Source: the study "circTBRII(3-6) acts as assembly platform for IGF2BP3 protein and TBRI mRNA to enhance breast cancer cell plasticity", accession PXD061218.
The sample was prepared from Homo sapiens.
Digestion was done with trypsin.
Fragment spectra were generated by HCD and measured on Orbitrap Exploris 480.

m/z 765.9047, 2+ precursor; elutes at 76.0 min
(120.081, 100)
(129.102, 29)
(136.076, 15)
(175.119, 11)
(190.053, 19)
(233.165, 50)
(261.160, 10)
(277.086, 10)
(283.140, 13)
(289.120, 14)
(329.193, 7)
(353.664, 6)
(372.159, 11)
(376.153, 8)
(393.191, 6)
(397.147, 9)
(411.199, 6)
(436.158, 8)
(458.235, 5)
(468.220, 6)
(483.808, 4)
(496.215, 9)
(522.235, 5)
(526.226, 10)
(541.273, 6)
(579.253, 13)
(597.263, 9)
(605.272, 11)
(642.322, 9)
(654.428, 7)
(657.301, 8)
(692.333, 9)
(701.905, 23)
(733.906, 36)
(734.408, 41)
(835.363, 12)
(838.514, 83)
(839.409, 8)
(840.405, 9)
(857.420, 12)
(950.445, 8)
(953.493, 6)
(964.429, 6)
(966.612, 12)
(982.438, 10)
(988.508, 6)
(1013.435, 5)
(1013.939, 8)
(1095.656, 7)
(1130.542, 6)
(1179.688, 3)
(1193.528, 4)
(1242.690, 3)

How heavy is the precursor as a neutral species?
A neutral mass of 1529.795 Da follows from (m/z − 1.00728) × 2.

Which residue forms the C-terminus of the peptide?
R, arginine.

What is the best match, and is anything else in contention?
[+42.0106]-M[+15.9949]VM[+15.9949]EKPSPLLVGR, 99%

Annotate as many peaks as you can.
y(1): 175.119
b(1): 190.053
b(2): 289.120
b(3)-CH4SO: 372.159
internal VM[+15.9949]E: 376.153
b(3): 436.158
y(9) 2+: 483.808
y(6): 654.428
parent-CH4SO 2+: 733.906
parent-CH4SO 2+ isotope: 734.408
y(8): 838.514
y(9): 966.612
y(10): 1095.656
y(11): 1242.690

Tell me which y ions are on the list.
y1, y6, y8, y9, y10 and y11.